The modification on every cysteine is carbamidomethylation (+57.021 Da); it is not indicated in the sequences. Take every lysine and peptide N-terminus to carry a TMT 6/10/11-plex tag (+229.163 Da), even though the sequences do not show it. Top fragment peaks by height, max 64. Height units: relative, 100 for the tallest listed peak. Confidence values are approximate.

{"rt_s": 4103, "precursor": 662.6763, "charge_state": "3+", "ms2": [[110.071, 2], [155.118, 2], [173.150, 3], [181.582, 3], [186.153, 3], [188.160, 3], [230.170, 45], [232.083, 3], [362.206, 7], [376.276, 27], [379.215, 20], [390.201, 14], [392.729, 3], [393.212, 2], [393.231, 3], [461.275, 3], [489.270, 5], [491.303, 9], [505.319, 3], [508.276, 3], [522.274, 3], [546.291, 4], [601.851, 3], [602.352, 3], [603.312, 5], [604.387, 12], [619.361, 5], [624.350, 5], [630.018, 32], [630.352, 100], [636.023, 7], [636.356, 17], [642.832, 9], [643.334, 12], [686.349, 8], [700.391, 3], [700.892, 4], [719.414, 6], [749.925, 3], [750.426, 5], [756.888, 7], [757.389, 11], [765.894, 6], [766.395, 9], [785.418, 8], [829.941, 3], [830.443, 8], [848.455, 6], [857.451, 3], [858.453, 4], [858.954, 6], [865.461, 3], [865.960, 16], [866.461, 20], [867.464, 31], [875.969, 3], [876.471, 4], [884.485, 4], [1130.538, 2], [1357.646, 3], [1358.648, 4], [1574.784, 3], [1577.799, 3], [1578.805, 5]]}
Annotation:
376.276  y(1)
491.303  y(2)
604.387  y(3)
719.414  y(4)
848.455  y(5)
601.851  y(8)(2+)
390.201  b(1)
489.270  b(2)
546.291  b(3)
603.312  b(4)
830.443  y(5)-18
700.391  y(11)-98(2+)
1578.805  y(12)-18
749.925  y(12)-98(2+)
686.349  b(5)-98
785.418  b(6)-98
884.485  b(7)-98
642.832  b(10)-98(2+)
756.888  b(12)-98(2+)
362.206  a(1)
461.275  a(2)
630.018  p-98(3+)
230.170  whole tag
602.352  y(8)(2+) iso1
643.334  b(10)-98(2+) iso1
700.892  y(11)-98(2+) iso1
750.426  y(12)-98(2+) iso1
757.389  b(12)-98(2+) iso1
Rank 1: CVGGT[Phospho]VVREDIDK (0.99)
PTMs: phosphorylation on T5 | Elemental formula: C75[13C]8H143N20[15N]2O29PS | Calculated monoisotopic mass: 1985.0059 Da | Precursor error: +0.6 ppm | Explained intensity: 46% | Bond coverage: 10 of 12 | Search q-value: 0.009 | Protein match: RNA helicase (PF3D7_1468700, Q8IKF0) | Order not fixed by the main ion series: V6-R8

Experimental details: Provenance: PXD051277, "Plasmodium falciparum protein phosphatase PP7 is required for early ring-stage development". Sample from Plasmodium falciparum 3D7. Experimental condition: strain: 3D7 DiCre PP7-HA:loxP; material: schizonts (saponin-lysed parasite pellet); medium: RPMI 1640 with Albumax II in human erythrocytes; extract: SMOAC phosphopeptide enrichment, basic reversed-phase fractionation; tmt channels: vehicle (DMSO) vs rapamycin-induced PP7 disruption, 5 each; fraction: fraction 4. Digestion: trypsin. Mass spectrometer Orbitrap Eclipse, fragmentation HCD.